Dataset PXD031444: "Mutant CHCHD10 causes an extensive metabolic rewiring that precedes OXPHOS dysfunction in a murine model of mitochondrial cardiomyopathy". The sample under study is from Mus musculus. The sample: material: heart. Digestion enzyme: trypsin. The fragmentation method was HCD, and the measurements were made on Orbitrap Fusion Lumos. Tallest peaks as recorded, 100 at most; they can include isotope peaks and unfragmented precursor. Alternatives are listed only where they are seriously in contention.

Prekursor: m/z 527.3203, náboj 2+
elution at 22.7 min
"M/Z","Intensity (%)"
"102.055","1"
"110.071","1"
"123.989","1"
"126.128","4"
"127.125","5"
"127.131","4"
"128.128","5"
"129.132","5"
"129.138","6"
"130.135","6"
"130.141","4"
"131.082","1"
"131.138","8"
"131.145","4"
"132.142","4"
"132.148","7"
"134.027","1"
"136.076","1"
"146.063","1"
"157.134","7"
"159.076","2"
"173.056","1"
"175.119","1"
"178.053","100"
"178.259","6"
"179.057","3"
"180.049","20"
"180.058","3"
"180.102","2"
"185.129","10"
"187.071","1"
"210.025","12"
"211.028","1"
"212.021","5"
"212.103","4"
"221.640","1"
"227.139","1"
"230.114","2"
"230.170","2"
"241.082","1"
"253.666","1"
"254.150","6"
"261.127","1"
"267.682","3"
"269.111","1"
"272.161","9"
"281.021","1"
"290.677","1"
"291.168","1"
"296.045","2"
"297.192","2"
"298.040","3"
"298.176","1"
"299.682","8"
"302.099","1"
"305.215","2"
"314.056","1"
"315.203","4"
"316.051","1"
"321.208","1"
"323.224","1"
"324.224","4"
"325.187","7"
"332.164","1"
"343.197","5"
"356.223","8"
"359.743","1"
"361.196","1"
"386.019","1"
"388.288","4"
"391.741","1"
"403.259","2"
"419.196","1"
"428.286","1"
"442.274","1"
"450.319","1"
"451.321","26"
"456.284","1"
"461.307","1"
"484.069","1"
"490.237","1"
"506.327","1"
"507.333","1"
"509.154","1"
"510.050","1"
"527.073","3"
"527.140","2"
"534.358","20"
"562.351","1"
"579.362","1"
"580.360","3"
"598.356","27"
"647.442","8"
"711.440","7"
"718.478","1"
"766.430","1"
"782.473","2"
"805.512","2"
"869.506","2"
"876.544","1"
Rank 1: IASAIM[Oxidation]K[TMTpro]
Match confidence: confident, 99%
Other possibilities: n/a
Formula: C40[13C]7H85N9[15N]2O13S | Explained intensity: 48% | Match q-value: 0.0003 | Precursor neutral mass: 1052.626 Da | Residues whose order the peaks leave open: I1-A2
Explained peaks: 598.356 -> y2, 451.321 -> y1, 534.358 -> y2-64, 185.129 -> b2, 272.161 -> b3, 131.138 -> tag reporter, 647.442 -> y3-64, 157.134 -> a2, 132.148 -> tag reporter, 325.187 -> b4-18, 711.440 -> y3, 254.150 -> b3-18, 129.138 -> tag reporter, 130.135 -> tag reporter, 129.132 -> tag reporter, 343.197 -> b4, 128.128 -> tag reporter, 127.125 -> tag reporter, 126.128 -> tag reporter, 130.141 -> tag reporter, 212.103 -> internal-ASA-18, 127.131 -> tag reporter, 132.142 -> tag reporter, 315.203 -> a4, 131.145 -> tag reporter, 305.215 -> whole tag, 869.506 -> y5, 782.473 -> y4, 805.512 -> y5-64, 230.114 -> internal-ASA, 718.478 -> y4-64, 332.164 -> internal-AIM[Oxidation], 876.544 -> y6-64, 456.284 -> b5, 428.286 -> a5, 419.196 -> internal-SAIM[Oxidation], 391.741 -> y4^2+, 359.743 -> y4-64^2+